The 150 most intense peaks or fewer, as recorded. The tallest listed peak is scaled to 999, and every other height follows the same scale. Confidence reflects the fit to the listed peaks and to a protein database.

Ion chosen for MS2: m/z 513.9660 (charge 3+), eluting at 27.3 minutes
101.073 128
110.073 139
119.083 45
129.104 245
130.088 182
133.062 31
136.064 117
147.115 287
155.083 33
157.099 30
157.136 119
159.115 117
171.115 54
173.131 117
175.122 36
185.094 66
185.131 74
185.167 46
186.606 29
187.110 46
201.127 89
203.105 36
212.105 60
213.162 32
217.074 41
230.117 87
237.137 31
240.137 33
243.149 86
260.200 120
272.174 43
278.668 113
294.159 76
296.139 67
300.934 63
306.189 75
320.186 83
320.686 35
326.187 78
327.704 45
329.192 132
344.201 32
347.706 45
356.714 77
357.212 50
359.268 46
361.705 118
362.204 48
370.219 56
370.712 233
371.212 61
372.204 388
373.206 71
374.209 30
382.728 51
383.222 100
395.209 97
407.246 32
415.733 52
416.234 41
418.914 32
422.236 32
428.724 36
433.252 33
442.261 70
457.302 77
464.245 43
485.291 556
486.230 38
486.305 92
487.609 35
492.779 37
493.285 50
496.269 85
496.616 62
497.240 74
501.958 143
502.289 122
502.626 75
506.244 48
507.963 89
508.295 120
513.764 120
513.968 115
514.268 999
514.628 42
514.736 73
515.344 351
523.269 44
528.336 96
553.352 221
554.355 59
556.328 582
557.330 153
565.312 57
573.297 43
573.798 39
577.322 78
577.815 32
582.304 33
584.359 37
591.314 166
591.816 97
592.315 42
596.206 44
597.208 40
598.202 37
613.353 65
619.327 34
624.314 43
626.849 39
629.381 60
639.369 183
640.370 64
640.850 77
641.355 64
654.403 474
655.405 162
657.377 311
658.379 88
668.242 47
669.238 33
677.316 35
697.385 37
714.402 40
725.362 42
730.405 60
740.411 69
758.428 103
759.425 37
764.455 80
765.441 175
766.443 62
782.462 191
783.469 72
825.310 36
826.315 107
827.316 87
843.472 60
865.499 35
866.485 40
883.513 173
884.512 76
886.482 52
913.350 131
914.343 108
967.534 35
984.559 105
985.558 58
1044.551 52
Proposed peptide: RSQLATTQTGHVIK
Match probability: 0.99
Formula: C65H114N22O21; Matched intensity: 61%; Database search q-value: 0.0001; From protein: Porphobilinogen deaminase (hemC, A0A1D2LKC4); Position in protein: 11-24; Taxon: Brochothrix thermosphacta; Measured neutral mass: 1538.876 Da; Order taken from the database: R1-Q3
Peak identities: 101.073 [imm(Q)] | 110.073 [imm(H)] | 129.104 [y1-H2O] | 130.088 [y1-NH3] | 147.115 [y1] | 157.136 [int. LA-CO] | 185.094 [int. TT-H2O] | 185.131 [int. LA] | 185.167 [int. VI-CO] | 186.606 [b3^2] | 203.105 [int. TT] | 212.105 [int. TQ-H2O] | 213.162 [int. VI] | 230.117 [int. TQ] | 237.137 [int. HV] | 243.149 [b4^2] | 260.200 [y2] | 278.668 [b5^2] | 294.159 [int. GHV] | 296.139 [int. TGH] | 320.186 [b6-H2O^2] | 320.686 [b6-H2O^2 13C] | 327.704 [y6^2] | 329.192 [b6^2] | 359.268 [y3] | 370.712 [b7-H2O^2] | 371.212 [b7-H2O^2 13C] | 372.204 [b3] | 373.206 [b3 13C] | 374.209 [b3 13C2] | 382.728 [y7-H2O^2] | 383.222 [y7-NH3^2] | 395.209 [int. TGHV] | 407.246 [int. GHVI] | 433.252 [y8-H2O^2] | 442.261 [y8^2] | 485.291 [b4] | 492.779 [y9^2] | 507.963 [precursor-H2O^3] | 508.295 [precursor-NH3^3] | 513.968 [precursor^3] | 528.336 [a5] | 553.352 [y5] | 554.355 [y5 13C] | 556.328 [b5] | 557.330 [b5 13C] | 582.304 [b11-H2O^2] | 591.314 [b11^2] | 591.816 [b11^2 13C] | 592.315 [b11^2 13C2] | 629.381 [a6] | 639.369 [b6-H2O] | 640.370 [b6-H2O 13C] | 640.850 [b12^2] | 641.355 [b12^2 13C] | 654.403 [y6] | 655.405 [y6 13C] | 657.377 [b6] | 658.379 [b6 13C] | 697.385 [b13^2] | 740.411 [b7-H2O] | 758.428 [b7] | 759.425 [b7 13C] | 764.455 [y7-H2O] | 765.441 [y7-NH3] | 766.443 [y7-NH3 13C] | 782.462 [y7] | 783.469 [y7 13C] | 865.499 [y8-H2O] | 866.485 [y8-NH3] | 883.513 [y8] | 884.512 [y8 13C] | 886.482 [b8] | 967.534 [y9-NH3] | 984.559 [y9] | 985.558 [y9 13C] | 1044.551 [b10]

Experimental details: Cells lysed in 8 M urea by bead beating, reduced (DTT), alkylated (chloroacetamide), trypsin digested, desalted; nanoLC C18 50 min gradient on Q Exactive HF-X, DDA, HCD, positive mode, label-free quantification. Proteolysis: trypsin. Measured on Q Exactive HF-X (HCD).